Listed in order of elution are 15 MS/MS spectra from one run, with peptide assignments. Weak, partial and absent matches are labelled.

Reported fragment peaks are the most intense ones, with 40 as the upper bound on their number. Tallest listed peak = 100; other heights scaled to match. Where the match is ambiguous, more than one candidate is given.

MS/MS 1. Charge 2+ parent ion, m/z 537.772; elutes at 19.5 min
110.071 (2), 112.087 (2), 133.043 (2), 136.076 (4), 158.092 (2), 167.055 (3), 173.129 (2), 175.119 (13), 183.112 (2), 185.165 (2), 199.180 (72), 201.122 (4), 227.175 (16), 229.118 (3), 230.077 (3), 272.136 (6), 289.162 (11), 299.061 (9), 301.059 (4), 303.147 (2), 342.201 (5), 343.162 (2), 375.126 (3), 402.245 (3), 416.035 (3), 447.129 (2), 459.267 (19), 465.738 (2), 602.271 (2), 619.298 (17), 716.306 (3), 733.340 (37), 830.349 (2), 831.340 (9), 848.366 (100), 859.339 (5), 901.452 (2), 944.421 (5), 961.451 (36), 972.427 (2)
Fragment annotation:
  175.119 y1
  289.162 y2
  402.245 y3
  459.267 y4
  619.298 y5
  733.340 y6
  848.366 y7
  961.451 y8
  227.175 b2
  342.201 b3
  158.092 y1-NH3
  272.136 y2-NH3
  602.271 y5-NH3
  716.306 y6-NH3
  830.349 y7-H2O
  831.340 y7-NH3
  944.421 y8-NH3
  199.180 a2
  201.122 int. LD-CO
  229.118 int. LD
  230.077 int. DN
  343.162 int. LDN
  447.129 int. DNC[Carbamidomethyl]G
  112.087 R-NH3 immonium
  133.043 C(cam) immonium
Peptide: ILDNC[Carbamidomethyl]GINR, probability 99%
Share of listed intensity explained: 89%

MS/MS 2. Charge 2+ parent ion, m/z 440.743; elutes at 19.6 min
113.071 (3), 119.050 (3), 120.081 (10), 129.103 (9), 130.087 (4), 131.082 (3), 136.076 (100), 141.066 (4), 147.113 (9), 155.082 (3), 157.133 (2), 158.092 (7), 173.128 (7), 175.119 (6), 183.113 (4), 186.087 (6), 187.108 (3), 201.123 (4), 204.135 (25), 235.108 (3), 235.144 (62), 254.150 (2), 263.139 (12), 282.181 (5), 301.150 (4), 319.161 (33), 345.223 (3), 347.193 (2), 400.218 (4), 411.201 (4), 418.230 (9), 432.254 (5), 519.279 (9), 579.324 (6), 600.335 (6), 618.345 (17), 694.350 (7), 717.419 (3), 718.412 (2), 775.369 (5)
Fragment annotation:
  147.113 y1
  204.135 y2
  319.161 y3
  418.230 y4
  519.279 y5
  618.345 y6
  717.419 y7
  263.139 b2
  129.103 y1-H2O
  130.087 y1-NH3
  187.108 y2-NH3
  301.150 y3-H2O
  400.218 y4-H2O
  600.335 y6-H2O
  235.144 a2
  173.128 int. VT-CO
  183.113 int. VT-H2O
  201.123 int. VT
  136.076 Y immonium
Peptide: YVVTVN[Deamidated]GK, probability 99%
Share of listed intensity explained: 78%

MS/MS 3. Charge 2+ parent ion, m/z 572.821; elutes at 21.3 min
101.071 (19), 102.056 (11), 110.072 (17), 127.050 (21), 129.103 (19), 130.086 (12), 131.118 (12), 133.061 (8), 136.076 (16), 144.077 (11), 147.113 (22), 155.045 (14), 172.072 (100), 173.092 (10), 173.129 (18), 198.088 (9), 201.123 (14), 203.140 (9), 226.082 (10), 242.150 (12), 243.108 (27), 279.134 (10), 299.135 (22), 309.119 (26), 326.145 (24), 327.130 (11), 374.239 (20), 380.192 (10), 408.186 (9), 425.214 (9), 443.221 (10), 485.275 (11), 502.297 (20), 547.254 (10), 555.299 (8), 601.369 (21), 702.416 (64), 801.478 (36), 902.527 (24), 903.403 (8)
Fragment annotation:
  147.113 y1
  374.239 y3
  502.297 y4
  601.369 y5
  702.416 y6
  801.478 y7
  902.527 y8
  172.072 b2
  243.108 b3
  443.221 b5
  129.103 y1-H2O
  130.086 y1-NH3
  485.275 y4-NH3
  155.045 b2-NH3
  226.082 b3-NH3
  326.145 b4-H2O
  327.130 b4-NH3
  425.214 b5-H2O
  144.077 a2
  173.092 int. AT
  173.129 int. TV-CO
  201.123 int. TV
  101.071 Q immonium
Peptide: GNATVTVQNLK, probability 99%
Share of listed intensity explained: 70%

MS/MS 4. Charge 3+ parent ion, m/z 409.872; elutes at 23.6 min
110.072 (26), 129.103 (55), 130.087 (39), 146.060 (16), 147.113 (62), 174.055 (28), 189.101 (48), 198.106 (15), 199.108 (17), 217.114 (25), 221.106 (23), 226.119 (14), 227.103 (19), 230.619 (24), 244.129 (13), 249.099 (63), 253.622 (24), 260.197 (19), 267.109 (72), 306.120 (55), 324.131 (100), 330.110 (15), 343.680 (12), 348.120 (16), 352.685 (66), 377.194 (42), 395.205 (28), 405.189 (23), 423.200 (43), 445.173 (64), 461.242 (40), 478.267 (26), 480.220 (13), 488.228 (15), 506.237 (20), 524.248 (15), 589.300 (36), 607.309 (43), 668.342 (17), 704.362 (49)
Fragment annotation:
  147.113 y1
  260.197 y2
  478.267 y3
  607.309 y4
  704.362 y5
  352.685 y5^2+
  267.109 b2
  324.131 b3
  423.200 b4
  524.248 b5
  129.103 y1-H2O
  130.087 y1-NH3
  461.242 y3-NH3
  589.300 y4-H2O
  343.680 y5-H2O^2+
  249.099 b2-H2O
  306.120 b3-H2O
  405.189 b4-H2O
  506.237 b5-H2O
  253.622 b5-H2O^2+
  395.205 a4
  199.108 int. TP
  227.103 int. PE
  330.110 int. EW[Dioxidation]-H2O
  348.120 int. EW[Dioxidation]
  445.173 int. PEW[Dioxidation]
  110.072 H immonium
Peptide: EHGVTPEW[Dioxidation]IK, probability 90%
Share of listed intensity explained: 78%

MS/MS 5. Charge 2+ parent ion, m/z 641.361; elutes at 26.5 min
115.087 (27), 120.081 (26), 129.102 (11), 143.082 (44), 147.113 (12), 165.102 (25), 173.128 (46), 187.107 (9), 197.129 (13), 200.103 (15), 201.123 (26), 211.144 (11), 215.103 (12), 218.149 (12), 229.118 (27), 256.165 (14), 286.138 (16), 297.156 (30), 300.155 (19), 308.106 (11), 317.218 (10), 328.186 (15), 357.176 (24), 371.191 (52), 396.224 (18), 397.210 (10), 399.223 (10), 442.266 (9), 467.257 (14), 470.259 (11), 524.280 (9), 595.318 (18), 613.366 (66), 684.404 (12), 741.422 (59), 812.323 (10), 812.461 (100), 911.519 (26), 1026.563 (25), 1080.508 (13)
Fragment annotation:
  147.113 y1
  218.149 y2
  317.218 y3
  613.366 y6
  684.404 y7
  741.422 y8
  812.461 y9
  911.519 y10
  1026.563 y11
  143.082 b2
  256.165 b3
  371.191 b4
  470.259 b5
  129.102 y1-H2O
  201.123 y2-NH3
  115.087 a2
  442.266 a5
  187.107 int. DV-CO
  200.103 int. AQ
  215.103 int. DV
  229.118 int. LD
  286.138 int. DVA
  297.156 int. PAQ
  300.155 int. ALD
  328.186 int. LDV
  396.224 int. PAQV
  399.223 int. ALDV
  467.257 int. PAQVA
Peptide: AALDVAGAPAQVAK, probability 99%
Share of listed intensity explained: 76%

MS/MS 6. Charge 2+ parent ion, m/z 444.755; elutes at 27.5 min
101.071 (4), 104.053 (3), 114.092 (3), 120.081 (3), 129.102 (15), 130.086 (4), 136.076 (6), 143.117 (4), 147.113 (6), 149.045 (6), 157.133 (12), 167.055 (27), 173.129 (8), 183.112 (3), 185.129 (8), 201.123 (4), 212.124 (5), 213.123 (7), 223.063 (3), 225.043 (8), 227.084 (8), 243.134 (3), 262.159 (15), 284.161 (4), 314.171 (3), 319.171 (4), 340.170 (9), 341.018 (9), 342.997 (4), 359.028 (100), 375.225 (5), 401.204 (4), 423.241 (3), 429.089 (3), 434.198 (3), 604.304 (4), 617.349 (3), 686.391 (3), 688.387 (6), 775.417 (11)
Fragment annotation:
  147.113 y1
  375.225 y3
  617.349 y5
  688.387 y6
  775.417 y7
  201.123 b2
  129.102 y1-H2O
  130.086 y1-NH3
  183.112 b2-H2O
  173.129 a2
Peptide: LSALEIDK, probability 90%
Share of listed intensity explained: 19%

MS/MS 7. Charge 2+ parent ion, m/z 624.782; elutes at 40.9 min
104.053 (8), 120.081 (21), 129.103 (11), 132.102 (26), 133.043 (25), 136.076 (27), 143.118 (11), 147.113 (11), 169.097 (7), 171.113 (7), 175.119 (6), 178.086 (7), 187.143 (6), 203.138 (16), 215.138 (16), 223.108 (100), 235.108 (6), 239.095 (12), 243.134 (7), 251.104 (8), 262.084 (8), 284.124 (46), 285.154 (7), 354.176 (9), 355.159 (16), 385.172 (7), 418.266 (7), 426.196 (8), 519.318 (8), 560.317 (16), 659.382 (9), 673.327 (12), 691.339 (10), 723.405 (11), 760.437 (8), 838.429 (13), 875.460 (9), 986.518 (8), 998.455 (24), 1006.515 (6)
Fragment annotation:
  147.113 y1
  418.266 y4
  519.318 y5
  723.405 y7
  838.429 y8
  998.455 y9
  251.104 b2
  129.103 y1-H2O
  223.108 a2
  120.081 F immonium
  133.043 C(cam) immonium
  136.076 Y immonium
Peptide: SYC[Carbamidomethyl]DGFTASLK, probability 99%
Share of listed intensity explained: 46%

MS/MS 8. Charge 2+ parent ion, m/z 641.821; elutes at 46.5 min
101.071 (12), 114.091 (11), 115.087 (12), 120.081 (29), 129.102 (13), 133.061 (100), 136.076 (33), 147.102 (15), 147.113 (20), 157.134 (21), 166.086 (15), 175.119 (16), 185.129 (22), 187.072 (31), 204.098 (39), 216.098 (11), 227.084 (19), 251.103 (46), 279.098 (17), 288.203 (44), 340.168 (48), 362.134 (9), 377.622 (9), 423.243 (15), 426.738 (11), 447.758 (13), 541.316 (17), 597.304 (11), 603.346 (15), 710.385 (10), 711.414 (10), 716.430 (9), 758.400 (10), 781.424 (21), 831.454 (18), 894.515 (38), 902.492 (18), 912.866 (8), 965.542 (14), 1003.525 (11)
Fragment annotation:
  175.119 y1
  288.203 y2
  603.346 y5
  716.430 y6
  831.454 y7
  902.492 y8
  279.098 b2
  362.134 b3-H2O
  251.103 a2
  136.076 Y immonium
Peptide: DYTADIVTDIR as its M+1 isotope, probability 99%
Share of listed intensity explained: 27%

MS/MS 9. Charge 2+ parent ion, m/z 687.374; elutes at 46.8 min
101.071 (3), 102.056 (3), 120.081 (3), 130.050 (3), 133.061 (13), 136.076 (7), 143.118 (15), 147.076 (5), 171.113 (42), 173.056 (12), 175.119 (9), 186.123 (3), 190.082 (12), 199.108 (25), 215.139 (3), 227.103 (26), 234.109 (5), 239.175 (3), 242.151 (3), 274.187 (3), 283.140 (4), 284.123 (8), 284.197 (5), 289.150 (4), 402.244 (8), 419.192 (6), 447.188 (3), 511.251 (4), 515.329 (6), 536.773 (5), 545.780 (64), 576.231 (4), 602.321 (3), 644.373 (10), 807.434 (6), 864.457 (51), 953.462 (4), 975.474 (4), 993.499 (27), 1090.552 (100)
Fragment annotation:
  175.119 y1
  274.187 y2
  402.244 y3
  515.329 y4
  644.373 y5
  807.434 y6
  864.457 y7
  993.499 y8
  1090.552 y9
  545.780 y9^2+
  602.321 y10^2+
  171.113 b2
  284.197 b3
  536.773 y9-H2O^2+
  143.118 a2
  199.108 int. PE-CO
  227.103 int. PE
  242.151 int. IQ
  284.123 int. PEG
  447.188 int. PEGY
  576.231 int. PEGYE
  101.071 Q immonium
  102.056 E immonium
  136.076 Y immonium
Peptide: VAIPEGYEIQVR, probability 99%
Share of listed intensity explained: 83%

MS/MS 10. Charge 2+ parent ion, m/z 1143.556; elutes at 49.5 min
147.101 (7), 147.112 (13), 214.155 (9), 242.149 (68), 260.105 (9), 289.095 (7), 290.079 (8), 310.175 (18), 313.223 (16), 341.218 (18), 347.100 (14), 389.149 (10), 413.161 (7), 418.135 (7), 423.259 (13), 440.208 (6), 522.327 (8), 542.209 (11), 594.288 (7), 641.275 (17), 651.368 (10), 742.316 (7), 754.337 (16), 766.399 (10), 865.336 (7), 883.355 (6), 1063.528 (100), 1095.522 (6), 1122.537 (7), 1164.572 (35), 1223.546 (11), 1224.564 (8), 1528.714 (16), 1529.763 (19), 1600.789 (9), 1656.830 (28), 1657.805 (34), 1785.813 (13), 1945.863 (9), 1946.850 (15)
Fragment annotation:
  147.112 y1
  310.175 y2
  423.259 y3
  522.327 y4
  651.368 y5
  766.399 y6
  1063.528 y9
  1164.572 y10
  1656.830 y16
  1945.863 y18
  242.149 b3
  341.218 b4
  1122.537 b12
  214.155 a3
  313.223 a4
  260.105 int. VC[Carbamidomethyl]
  290.079 int. C[Carbamidomethyl]E
  347.100 int. C[Carbamidomethyl]EG
  389.149 int. VC[Carbamidomethyl]E
  418.135 int. C[Carbamidomethyl]EGA
  542.209 int. PEADE
  641.275 int. PEADEV
  1946.850 y18 13C
Peptide: AGIVC[Carbamidomethyl]EGAN[Ammonia-loss]GPITPEADEVLYK, probability 70%

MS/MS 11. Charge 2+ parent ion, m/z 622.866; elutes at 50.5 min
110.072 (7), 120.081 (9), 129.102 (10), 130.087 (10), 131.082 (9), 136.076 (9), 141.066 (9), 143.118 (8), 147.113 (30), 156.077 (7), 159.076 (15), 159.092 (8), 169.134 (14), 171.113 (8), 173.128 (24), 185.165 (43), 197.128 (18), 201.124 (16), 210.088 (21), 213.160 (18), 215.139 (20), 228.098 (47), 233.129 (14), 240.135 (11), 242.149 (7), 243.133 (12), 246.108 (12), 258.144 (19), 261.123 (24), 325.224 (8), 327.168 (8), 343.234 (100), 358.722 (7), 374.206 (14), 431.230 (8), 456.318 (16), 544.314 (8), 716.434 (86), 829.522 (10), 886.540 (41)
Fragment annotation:
  147.113 y1
  343.234 y3
  456.318 y4
  716.434 y6
  358.722 y6^2+
  829.522 y7
  886.540 y8
  159.076 b2
  246.108 b3
  129.102 y1-H2O
  130.087 y1-NH3
  325.224 y3-H2O
  141.066 b2-H2O
  228.098 b3-H2O
  131.082 a2
  143.118 int. LG-CO
  169.134 int. PV-CO
  171.113 int. LG
  173.128 int. SL-CO
  197.128 int. PV
  201.124 int. SL
  233.129 int. PY-CO
  240.135 int. SLG-H2O
  258.144 int. SLG
  261.123 int. PY
  374.206 int. LPY
  431.230 int. GLPY
  136.076 Y immonium
Peptide: ASSLGLPYLPVK, probability 99%
Share of listed intensity explained: 78%

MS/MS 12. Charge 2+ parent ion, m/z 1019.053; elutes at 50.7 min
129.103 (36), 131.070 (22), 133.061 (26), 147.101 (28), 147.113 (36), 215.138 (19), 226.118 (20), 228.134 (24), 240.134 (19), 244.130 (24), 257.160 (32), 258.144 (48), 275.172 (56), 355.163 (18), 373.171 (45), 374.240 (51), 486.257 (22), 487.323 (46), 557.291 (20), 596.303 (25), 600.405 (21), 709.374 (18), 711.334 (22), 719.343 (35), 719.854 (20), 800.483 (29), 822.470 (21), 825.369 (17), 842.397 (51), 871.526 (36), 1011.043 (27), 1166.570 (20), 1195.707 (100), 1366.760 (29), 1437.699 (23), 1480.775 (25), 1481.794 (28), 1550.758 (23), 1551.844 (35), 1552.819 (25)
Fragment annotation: nothing assigned
Peptide: unassigned

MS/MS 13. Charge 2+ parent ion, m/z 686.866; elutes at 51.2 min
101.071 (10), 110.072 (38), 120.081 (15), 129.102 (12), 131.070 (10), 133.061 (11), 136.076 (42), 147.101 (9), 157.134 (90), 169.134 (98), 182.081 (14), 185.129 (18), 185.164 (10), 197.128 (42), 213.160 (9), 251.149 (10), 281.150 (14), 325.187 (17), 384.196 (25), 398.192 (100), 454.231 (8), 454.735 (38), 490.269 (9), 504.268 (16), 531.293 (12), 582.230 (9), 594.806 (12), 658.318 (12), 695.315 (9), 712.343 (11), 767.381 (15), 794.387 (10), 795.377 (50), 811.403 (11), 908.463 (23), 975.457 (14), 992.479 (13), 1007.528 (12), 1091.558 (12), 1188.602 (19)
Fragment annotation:
  182.081 y1
  281.150 y2
  531.293 y4
  992.479 y8
  1091.558 y9
  1188.602 y10
  594.806 y10^2+
  185.129 b2
  975.457 y8-NH3
  157.134 a2
  325.187 int. PVQ
  454.231 int. PVQE
  658.318 int. PVQEGF
  101.071 Q immonium
  110.072 H immonium
  120.081 F immonium
  136.076 Y immonium
Peptide: AIPVQEGFHIVY, probability 99%
Share of listed intensity explained: 40%

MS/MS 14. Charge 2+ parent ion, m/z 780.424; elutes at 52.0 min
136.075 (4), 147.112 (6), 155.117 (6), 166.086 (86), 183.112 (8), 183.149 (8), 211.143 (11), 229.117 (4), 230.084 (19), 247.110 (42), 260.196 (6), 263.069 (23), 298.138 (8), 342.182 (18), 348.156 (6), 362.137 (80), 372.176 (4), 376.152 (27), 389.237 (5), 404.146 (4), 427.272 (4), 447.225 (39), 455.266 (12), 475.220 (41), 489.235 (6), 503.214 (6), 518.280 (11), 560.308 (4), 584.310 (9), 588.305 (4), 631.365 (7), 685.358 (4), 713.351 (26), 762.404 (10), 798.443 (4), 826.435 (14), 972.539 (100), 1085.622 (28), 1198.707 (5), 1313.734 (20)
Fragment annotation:
  147.112 y1
  260.196 y2
  389.237 y3
  518.280 y4
  631.365 y5
  762.404 y6
  972.539 y8
  1085.622 y9
  1198.707 y10
  1313.734 y11
  247.110 b2
  362.137 b3
  475.220 b4
  588.305 b5
  685.358 b6
  798.443 b7
  183.112 b2-CH4SO
  298.138 b3-CH4SO
  447.225 a4
  560.308 a5
  183.149 int. IP-CO
  211.143 int. IP
  229.117 int. DI
  263.069 int. M[Oxidation]D
  342.182 int. PIM
  372.176 int. IEE
  376.152 int. M[Oxidation]DI
  455.266 int. IPIM
  489.235 int. M[Oxidation]DII
  503.214 int. MIEE
  584.310 int. PIMIE
  713.351 int. PIMIEE
Peptide: VM[Oxidation]DIIPIMIEEIK, probability 99%
Share of listed intensity explained: 80%

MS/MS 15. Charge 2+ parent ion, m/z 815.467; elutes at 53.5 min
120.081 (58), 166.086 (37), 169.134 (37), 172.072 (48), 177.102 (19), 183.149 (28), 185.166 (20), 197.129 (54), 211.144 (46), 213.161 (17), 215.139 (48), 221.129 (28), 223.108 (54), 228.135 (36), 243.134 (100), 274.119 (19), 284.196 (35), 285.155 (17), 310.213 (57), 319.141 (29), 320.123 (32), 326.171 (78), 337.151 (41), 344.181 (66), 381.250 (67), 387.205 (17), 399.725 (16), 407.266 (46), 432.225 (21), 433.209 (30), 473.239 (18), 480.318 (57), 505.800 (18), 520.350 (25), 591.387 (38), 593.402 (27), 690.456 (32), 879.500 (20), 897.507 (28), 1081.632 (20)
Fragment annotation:
  166.086 y1
  223.108 y2
  337.151 y3
  243.134 b2
  344.181 b3
  897.507 b8
  1081.632 b10
  319.141 y3-H2O
  320.123 y3-NH3
  432.225 y4-H2O
  433.209 y4-NH3
  326.171 b3-H2O
  473.239 b4-H2O
  879.500 b8-H2O
  215.139 a2
  169.134 int. PV-CO
  172.072 int. NG
  183.149 int. PL-CO
  185.166 int. VI-CO
  197.129 int. PV
  211.144 int. PL
  213.161 int. VI
  228.135 int. IN
  284.196 int. VIA
  285.155 int. ING
  310.213 int. LPV
  381.250 int. PVIA
  407.266 int. PLPV
  480.318 int. PVIAV
  520.350 int. PLPVI
  591.387 int. PLPVIA
  593.402 int. PVIAVI
  120.081 F immonium
Peptide: IETFPLPVIAVINGF, probability 99%
Share of listed intensity explained: 90%

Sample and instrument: Peptides were generated by digestion with trypsin. The measurements used Q Exactive HF as the mass spectrometer and HCD for fragmentation.